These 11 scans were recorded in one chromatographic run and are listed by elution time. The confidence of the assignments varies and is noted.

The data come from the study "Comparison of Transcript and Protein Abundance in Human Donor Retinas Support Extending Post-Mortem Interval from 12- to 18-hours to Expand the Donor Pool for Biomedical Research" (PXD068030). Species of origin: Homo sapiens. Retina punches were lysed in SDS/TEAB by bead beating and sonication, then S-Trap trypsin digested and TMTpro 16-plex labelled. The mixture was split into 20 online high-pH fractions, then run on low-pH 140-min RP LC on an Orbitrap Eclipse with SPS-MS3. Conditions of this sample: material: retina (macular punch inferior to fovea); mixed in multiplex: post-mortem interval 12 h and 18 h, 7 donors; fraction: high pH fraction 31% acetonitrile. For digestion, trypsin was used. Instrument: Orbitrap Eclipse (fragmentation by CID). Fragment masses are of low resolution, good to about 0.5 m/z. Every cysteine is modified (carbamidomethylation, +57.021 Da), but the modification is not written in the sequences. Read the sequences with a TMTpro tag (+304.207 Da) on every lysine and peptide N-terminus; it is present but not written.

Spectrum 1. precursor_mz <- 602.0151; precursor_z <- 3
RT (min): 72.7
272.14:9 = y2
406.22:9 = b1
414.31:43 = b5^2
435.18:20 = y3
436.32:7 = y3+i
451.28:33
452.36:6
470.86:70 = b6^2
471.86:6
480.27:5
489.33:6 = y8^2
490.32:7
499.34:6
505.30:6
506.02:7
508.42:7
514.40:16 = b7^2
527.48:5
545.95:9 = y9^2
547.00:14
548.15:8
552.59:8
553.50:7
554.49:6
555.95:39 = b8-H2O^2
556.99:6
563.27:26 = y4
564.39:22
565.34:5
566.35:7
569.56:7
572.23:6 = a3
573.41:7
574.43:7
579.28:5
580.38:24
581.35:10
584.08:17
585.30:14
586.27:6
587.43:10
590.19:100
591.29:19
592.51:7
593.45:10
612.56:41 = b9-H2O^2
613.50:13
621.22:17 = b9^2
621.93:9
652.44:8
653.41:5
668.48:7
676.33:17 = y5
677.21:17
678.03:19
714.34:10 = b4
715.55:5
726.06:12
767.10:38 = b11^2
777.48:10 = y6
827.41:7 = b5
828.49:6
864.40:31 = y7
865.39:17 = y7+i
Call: TPPNLLSTLQYPR (confidence 90%)
Error: +1.1 ppm
Share of listed intensity explained: 47%
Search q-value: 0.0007
Protein's organism: Homo sapiens
Neutral mass: 1803.023 Da
Stretches of unproven order: P2-N4, P12-R13

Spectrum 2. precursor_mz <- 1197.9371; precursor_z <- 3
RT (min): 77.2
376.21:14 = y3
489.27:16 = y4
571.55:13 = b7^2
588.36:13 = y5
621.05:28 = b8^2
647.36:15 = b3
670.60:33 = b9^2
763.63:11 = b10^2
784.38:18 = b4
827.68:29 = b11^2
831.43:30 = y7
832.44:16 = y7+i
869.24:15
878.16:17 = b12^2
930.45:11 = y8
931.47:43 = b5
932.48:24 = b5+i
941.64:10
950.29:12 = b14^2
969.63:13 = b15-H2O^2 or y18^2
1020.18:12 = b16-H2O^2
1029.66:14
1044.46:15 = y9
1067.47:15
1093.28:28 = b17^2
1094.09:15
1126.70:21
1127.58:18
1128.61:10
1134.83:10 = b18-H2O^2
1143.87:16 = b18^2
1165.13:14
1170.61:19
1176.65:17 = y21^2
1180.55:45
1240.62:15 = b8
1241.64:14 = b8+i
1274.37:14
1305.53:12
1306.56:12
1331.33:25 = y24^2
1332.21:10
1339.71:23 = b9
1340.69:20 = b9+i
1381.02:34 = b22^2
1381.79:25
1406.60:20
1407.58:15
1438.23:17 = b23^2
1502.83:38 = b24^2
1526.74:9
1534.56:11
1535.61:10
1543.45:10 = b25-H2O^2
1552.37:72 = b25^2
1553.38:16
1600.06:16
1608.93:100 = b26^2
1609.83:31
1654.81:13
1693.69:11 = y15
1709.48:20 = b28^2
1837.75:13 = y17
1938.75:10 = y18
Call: LNDHFPLVVWQTGSGTQTN[Deamidated]M[Oxidation]NVNEVISNR (confidence 45%); or LNDHFPLVVWQTGSGTQTNM[Oxidation]N[Deamidated]VNEVISNR (confidence 30%); or LNDHFPLVVWQTGSGTQ[Deamidated]TNM[Oxidation]NVNEVISNR (confidence 15%)
Protein's organism: Homo sapiens
Neutral mass: 3590.789 Da

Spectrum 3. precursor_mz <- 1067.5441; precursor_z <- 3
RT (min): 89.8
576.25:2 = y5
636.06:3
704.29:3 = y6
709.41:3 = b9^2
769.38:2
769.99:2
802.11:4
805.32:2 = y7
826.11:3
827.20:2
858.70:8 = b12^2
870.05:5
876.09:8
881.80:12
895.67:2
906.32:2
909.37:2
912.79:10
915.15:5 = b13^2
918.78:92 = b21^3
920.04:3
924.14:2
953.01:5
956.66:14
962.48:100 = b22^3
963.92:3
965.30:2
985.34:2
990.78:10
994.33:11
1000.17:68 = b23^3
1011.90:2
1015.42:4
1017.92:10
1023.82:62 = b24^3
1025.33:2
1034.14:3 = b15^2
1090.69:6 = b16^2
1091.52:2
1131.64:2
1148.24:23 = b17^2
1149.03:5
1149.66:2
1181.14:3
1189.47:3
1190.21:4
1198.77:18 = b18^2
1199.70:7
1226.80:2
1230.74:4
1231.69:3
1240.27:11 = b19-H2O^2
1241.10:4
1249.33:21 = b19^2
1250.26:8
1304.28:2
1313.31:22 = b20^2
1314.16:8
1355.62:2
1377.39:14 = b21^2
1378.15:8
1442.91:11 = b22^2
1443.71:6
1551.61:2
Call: QLHEQAMQFGQLLTHLDTTQQMIAN (confidence 99%)
Error: +0.8 ppm
Share of listed intensity explained: 70%
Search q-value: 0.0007
Protein's organism: Homo sapiens
Neutral mass: 3199.610 Da
Cleavage: one end was not made by the enzyme
Stretches of unproven order: Q1-F9, G10-L12, T14-H15

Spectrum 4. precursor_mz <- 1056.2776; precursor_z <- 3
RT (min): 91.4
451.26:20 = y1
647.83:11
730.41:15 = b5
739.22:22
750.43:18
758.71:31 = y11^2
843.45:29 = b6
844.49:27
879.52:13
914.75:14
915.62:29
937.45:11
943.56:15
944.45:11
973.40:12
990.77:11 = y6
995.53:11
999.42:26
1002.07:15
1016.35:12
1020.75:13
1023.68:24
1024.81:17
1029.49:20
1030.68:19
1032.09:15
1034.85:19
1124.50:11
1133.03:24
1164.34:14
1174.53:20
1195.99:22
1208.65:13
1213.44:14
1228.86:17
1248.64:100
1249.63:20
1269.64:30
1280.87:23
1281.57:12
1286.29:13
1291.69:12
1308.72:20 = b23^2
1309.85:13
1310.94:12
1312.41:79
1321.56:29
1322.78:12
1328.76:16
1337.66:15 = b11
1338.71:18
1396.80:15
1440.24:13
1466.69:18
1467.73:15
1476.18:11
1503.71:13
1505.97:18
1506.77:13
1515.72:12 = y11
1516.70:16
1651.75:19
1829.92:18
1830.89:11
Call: APSVALPVAQVPTDPGHFSVLLDVK with an M+1 precursor (confidence 55%)
Neutral mass: 3165.811 Da (M+1 peak)

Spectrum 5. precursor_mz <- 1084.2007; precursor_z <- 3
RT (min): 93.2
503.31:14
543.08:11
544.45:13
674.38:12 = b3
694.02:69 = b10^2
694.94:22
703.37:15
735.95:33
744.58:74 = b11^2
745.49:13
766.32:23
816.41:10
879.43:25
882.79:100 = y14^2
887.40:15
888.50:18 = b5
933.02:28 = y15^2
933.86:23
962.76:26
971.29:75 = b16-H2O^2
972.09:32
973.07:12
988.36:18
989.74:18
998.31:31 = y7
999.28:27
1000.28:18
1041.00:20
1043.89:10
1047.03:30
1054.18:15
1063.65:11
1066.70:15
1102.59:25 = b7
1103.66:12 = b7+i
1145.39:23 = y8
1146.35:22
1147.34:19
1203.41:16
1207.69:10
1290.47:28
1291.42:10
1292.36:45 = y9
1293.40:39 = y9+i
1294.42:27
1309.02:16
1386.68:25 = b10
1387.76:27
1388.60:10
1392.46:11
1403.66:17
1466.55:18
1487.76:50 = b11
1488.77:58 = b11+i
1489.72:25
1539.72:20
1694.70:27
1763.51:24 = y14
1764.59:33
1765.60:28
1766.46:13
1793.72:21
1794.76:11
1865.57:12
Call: QIQLTTLGNLTPSSTVFFCCDMQER (confidence 90%)
Error: +0.3 ppm
Share of listed intensity explained: 44%
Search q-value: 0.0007
Protein's organism: Homo sapiens
Neutral mass: 3249.580 Da
Cleavage: one end was not made by the enzyme
Stretches of unproven order: Q1-Q3, L4-T5, T6-L7, G8-L10, P12-V16, C19-R25

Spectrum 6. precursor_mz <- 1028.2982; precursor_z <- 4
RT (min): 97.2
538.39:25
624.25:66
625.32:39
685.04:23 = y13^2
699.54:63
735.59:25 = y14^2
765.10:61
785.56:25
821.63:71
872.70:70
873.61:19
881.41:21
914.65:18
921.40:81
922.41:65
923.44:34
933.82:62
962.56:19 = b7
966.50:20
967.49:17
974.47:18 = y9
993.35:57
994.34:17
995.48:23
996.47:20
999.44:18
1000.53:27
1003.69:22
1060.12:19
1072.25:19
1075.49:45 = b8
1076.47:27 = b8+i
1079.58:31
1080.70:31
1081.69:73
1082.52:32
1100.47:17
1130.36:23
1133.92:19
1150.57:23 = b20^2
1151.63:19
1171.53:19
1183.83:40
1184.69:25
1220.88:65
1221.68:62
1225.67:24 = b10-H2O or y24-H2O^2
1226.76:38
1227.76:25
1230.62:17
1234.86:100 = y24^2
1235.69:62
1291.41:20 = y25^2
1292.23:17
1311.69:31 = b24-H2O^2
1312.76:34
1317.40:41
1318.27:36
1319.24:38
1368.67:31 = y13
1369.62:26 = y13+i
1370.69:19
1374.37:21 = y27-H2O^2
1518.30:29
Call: AMQAAGQIPATALLPTM[Oxidation]TPDGLAVTPTPVPVVGSQMTR with an M+1 precursor (confidence 55%)
Neutral mass: 4109.164 Da (M+1 peak)

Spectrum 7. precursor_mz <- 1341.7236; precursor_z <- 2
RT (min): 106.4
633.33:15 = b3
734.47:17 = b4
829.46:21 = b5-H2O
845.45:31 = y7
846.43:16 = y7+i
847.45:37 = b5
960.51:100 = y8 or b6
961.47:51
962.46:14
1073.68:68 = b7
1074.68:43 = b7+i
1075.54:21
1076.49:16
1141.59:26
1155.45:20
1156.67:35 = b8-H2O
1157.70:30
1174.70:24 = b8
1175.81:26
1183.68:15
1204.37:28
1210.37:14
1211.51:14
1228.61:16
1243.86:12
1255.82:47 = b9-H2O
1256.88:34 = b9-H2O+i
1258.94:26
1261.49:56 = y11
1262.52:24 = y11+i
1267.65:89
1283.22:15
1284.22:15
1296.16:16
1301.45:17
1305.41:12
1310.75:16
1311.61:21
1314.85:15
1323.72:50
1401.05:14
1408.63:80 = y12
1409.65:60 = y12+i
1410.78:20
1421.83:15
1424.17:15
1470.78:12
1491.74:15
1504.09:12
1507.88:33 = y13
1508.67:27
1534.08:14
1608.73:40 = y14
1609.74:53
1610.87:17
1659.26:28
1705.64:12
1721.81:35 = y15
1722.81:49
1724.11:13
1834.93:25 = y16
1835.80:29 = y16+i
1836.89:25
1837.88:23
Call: QTVTLLLTVFGEDDQSQDVLR with an M+1 precursor (confidence 45%); or QTVTLLLTVFGEDDQSQ[Deamidated]DVLR (confidence 30%); or QTVTLLLTVFGEDDQ[Deamidated]SQDVLR (confidence 20%)
Protein's organism: Homo sapiens
Neutral mass: 2681.433 Da (M+1 peak)

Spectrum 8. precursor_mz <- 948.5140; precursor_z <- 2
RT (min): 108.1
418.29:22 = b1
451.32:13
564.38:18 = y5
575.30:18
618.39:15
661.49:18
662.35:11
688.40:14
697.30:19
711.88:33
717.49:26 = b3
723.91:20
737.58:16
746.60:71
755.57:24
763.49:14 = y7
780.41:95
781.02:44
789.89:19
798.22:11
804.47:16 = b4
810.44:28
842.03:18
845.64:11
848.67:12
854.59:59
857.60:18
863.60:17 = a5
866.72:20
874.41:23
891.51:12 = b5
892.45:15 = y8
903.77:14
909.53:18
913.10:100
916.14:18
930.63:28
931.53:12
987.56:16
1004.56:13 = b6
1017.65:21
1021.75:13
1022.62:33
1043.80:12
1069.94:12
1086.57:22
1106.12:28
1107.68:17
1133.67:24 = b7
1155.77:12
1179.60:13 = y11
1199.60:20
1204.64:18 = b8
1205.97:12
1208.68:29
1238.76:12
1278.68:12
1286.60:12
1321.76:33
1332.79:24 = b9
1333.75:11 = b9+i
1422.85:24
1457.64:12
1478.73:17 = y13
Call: LWISSLEAQNLGNF (confidence 99%)
Error: +1.1 ppm
Share of listed intensity explained: 18%
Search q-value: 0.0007
Protein's organism: Homo sapiens
Neutral mass: 1895.013 Da
Cleavage: one end was not made by the enzyme
Stretches of unproven order: W2-I3, N10-F14

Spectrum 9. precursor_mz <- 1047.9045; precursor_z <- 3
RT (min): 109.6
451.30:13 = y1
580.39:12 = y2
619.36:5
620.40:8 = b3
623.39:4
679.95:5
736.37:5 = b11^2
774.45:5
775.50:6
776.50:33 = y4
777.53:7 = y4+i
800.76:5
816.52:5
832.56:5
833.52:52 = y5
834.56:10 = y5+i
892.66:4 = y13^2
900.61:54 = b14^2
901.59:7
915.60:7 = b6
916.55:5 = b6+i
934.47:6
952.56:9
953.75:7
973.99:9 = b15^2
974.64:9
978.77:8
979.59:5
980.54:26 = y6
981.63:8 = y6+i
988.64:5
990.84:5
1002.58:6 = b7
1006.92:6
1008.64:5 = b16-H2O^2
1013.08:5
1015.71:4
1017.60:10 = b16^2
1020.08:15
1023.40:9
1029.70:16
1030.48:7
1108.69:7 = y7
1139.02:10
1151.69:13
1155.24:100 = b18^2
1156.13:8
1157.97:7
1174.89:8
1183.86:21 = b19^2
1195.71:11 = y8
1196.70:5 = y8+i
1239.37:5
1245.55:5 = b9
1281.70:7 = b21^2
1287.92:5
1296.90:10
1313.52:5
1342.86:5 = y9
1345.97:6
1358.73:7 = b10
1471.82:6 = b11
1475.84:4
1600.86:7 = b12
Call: N[Deamidated]LSPVVSNELLEQAFSQFGPVEK (confidence 90%)
Error: +0.8 ppm
Share of listed intensity explained: 65%
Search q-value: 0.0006
Protein's organism: Homo sapiens
Neutral mass: 3140.692 Da
Stretches of unproven order: N1-S3, P4-V6, N8-E9, Q13-A14, P20-V21

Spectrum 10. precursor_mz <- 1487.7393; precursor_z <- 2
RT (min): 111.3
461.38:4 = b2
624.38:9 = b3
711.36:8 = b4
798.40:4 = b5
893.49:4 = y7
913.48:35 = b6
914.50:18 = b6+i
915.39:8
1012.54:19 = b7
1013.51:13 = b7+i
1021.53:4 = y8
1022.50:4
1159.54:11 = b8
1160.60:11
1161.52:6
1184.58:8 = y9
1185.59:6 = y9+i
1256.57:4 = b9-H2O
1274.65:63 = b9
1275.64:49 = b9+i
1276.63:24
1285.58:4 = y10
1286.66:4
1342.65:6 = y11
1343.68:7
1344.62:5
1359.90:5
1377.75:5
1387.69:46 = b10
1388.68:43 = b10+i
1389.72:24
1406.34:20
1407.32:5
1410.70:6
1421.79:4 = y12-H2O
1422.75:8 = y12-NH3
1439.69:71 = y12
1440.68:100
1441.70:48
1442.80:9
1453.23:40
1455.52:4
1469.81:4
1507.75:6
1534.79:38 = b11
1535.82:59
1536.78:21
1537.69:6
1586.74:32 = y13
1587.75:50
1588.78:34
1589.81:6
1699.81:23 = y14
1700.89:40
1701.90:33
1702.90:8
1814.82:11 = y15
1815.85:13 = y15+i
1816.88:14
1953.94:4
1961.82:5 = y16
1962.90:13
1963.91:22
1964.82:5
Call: GVYSSDVFDIFPGTYQTLEMFPR with an M+1 precursor (confidence 99%)
Share of listed intensity explained: 46%
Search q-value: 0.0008
Protein's organism: Homo sapiens
Neutral mass: 2973.464 Da (M+1 peak)
Stretches of unproven order: G1-V2, T17-R23

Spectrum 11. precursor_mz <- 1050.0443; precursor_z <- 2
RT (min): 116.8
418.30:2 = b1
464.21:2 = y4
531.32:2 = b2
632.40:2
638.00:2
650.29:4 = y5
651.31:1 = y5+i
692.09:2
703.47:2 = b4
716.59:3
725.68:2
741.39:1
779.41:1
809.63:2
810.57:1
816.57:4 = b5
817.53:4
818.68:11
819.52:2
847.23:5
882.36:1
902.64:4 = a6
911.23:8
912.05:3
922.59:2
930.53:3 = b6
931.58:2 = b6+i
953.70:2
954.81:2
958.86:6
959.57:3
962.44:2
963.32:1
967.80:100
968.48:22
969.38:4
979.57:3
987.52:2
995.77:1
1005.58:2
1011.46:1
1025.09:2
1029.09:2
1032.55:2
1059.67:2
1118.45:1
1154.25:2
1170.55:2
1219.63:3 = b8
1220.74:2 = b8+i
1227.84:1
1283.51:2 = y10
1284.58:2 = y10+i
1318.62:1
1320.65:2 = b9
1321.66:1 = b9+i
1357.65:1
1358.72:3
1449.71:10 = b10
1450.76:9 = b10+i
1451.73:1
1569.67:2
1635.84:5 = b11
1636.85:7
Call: LLTALNECTEWGQIF (confidence 90%)
Error: +0.5 ppm
Share of listed intensity explained: 21%
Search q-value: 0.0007
Neutral mass: 2098.074 Da
Cleavage: one end was not made by the enzyme
Stretches of unproven order: T3-A4, E7-C8, G12-F15